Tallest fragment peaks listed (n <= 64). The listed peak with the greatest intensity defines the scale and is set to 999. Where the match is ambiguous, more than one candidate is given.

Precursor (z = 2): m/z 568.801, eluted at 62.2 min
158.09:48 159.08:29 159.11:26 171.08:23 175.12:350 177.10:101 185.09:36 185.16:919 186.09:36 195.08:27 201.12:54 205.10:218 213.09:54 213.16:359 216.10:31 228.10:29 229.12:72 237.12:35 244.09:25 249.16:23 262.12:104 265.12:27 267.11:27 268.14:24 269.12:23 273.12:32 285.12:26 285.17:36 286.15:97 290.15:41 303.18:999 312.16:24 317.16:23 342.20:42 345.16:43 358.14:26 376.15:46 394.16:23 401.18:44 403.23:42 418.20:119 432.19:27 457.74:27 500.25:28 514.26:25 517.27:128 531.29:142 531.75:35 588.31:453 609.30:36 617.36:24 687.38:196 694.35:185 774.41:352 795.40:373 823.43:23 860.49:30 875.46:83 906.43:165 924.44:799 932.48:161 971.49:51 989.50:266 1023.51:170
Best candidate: IVETYLDQR (confidence 0.99)
Calculated mass: 1135.5873 Da; Intensity explained: 64%; Cleavages seen: 8 of 8; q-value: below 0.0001; Source protein: Sulfite reductase, putative (SPO2634, Q5LQ62); Position in protein: 514-522; Taxon: Ruegeria pomeroyi; Order taken from the database: none
Peaks accounted for:
158.09 48 y(1)-NH3
159.08 29 unassigned
159.11 26 unassigned
171.08 23 unassigned
175.12 350 y(1)
177.10 101 unassigned
185.09 36 unassigned
185.16 919 a(2)
186.09 36 unassigned
195.08 27 unassigned
201.12 54 int. VE-CO
205.10 218 unassigned
213.09 54 unassigned
213.16 359 b(2)
216.10 31 int. DQ-CO
228.10 29 unassigned
229.12 72 int. VE
237.12 35 int. TY-CO
244.09 25 int. DQ
249.16 23 unassigned
262.12 104 unassigned
265.12 27 int. TY
267.11 27 unassigned
268.14 24 unassigned
269.12 23 unassigned
273.12 32 unassigned
285.12 26 unassigned
285.17 36 y(2)-H2O
286.15 97 y(2)-NH3
290.15 41 unassigned
303.18 999 y(2)
312.16 24 unassigned
317.16 23 unassigned
342.20 42 b(3)
345.16 43 unassigned
358.14 26 unassigned
376.15 46 int. ETY-H2O
394.16 23 int. ETY
401.18 44 y(3)-NH3
403.23 42 unassigned
418.20 119 y(3)
432.19 27 unassigned
457.74 27 unassigned
500.25 28 unassigned
514.26 25 y(4)-NH3
517.27 128 unassigned
531.29 142 y(4)
531.75 35 unassigned
588.31 453 unassigned
609.30 36 unassigned
617.36 24 unassigned
687.38 196 unassigned
694.35 185 y(5)
774.41 352 unassigned
795.40 373 y(6)
823.43 23 unassigned
860.49 30 unassigned
875.46 83 unassigned
906.43 165 y(7)-H2O
924.44 799 y(7)
932.48 161 unassigned
971.49 51 unassigned
989.50 266 unassigned
1023.51 170 y(8)
Probably mixed in: FGGTSVANLDR [z=2] - 205.10: b(2), 262.12: b(3), 290.15: y(2), 403.23: y(3), 517.27: y(4), 588.31: y(5), 687.38: y(6), 774.41: y(7), 875.46: y(8), 932.48: y(9), 989.50: y(10)

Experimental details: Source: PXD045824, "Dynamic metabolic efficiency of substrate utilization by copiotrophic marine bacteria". The study covers Alteromonas macleodii and Ruegeria pomeroyi DSS-3. Experimental condition: strain: DSS-3; material: cells; medium: glucose + acetate. Proteins were digested with trypsin. Mass spectrometer used: Orbitrap Fusion.